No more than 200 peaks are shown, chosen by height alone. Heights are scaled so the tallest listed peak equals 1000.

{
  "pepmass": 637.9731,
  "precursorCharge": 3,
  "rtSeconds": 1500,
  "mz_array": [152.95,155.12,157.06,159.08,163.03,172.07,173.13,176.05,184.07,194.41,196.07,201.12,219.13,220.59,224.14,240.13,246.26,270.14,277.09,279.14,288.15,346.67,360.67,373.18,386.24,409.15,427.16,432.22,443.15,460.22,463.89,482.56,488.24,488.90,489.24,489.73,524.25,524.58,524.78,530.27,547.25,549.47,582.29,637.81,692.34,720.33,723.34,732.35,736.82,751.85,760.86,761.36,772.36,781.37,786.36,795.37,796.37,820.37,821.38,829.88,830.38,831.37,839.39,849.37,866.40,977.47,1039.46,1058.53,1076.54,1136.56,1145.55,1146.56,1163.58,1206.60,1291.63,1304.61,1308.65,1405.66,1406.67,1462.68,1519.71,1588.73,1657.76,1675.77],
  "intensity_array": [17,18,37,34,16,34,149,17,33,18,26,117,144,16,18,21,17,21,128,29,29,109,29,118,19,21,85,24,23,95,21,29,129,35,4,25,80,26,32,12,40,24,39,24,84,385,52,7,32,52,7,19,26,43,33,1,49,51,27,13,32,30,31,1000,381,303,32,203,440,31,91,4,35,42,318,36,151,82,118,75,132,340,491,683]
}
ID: TDRSPYEKVSAGNGGSSLS (secure, 99%)
Calculated monoisotopic mass: 1910.8970 Da
Precursor error: +0.2 ppm
Protein: Mucin-1 (MUC1, P15941)
Species: Homo sapiens
Neutral mass: 1910.897 Da
Order not fixed by the main ion series: T1-R3, A11-G12, L18-S19
Fragment ions: 849.37 (b(7)+), 1675.77 (b(17)-H2O+), 1076.54 (b(9)+), 720.33 (b(6)+), 1588.73 (b(16)-H2O+), 1291.63 (b(12)+), 977.47 (b(8)+), 1058.53 (b(9)-H2O+), 219.13 (y(2)+), 1519.71 (b(15)+), 1406.67 (b(13)+ isotope), 373.18 (b(3)+), 201.12 (y(2)-H2O+), 460.22 (b(4)+), 1145.55 (b(10)-H2O+), 692.34 (a(6)+), 1405.66 (b(13)+), 1462.68 (b(14)+), 751.85 (b(15)-NH3++), 723.34 (b(14)-NH3++), 582.29 (b(10)++), 1163.58 (b(10)+), 159.08 (SA internal), 172.07 (GN internal), 831.37 (b(7)-H2O+), 279.14 (b(5)++), 360.67 (b(6)++), 288.15 (y(3)-H2O+), 821.38 (a(7)+), 432.22 (a(4)+), 386.24 (KVSA internal), 761.36 (y(16)-H2O++), 1146.56 (b(10)-H2O+ isotope), 795.37 (b(16)-NH3++)

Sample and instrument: Organism of origin: Homo sapiens. Experimental condition: material: ovarian tumor tissue; clinical group: high-grade serous ovarian carcinoma; extract: MHC class I immunoprecipitated peptides (W6/32). There was no protease digestion in this experiment. For these measurements the instrument was Q Exactive HF.